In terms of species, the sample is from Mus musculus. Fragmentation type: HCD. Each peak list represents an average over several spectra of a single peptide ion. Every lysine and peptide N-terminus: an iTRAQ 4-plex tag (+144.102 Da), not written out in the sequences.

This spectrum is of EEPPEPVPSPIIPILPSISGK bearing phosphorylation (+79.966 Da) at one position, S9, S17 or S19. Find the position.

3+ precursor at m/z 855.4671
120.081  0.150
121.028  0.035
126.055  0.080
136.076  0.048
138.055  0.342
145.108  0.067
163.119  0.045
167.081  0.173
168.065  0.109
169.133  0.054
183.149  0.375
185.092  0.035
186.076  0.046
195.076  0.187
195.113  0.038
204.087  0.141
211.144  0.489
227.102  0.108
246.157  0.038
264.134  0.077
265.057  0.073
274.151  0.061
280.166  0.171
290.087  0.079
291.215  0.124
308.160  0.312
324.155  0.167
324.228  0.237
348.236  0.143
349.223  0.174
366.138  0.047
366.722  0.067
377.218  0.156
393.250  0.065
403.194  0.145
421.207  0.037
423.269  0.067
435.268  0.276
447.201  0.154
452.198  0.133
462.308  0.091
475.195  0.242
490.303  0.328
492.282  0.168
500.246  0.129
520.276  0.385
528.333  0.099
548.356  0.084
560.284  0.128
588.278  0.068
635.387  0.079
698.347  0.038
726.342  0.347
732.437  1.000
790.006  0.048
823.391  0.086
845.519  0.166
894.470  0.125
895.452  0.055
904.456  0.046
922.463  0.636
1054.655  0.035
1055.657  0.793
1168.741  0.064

The modification sits at S9, so the peptide is EEPPEPVPS(ph)PIIPILPSISGK. There is a fit between y6 at 732.437, y7 at 845.519 and y9 at 1055.657 and S9, and none between y6 at 732.437, y7 at 845.519 and y9 at 1055.657 and S17. The ion evidence from y3 at 435.268, y6 at 732.437 and y9 at 1055.657 matches a modified S9 and not a modification on S19.

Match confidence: 99%
Explained peaks:
y1	291.215
y2	348.236
y3	435.268
y4	548.356
y5	635.387
y6	732.437
y6^2	366.722
y7	845.519
y9	1055.657
y9^2	528.333
y10	1168.741
b1	274.151
b2	403.194
b3	500.246
b5	726.342
b6	823.391
b7	922.463
b7-H2O	904.456
a1	246.157
a5	698.347
a7	894.470
internal PS-H2O	167.081
internal PI-CO	183.149
internal PS	185.092
internal PP	195.113
internal PI	211.144
internal EP	227.102
internal PS(ph)	265.057
internal EPP	324.155
internal PII	324.228
internal PPEP	421.207
internal PS(ph)PI	475.195
internal PPEPV	520.276
internal PS(ph)PII	588.278
intact tag	145.108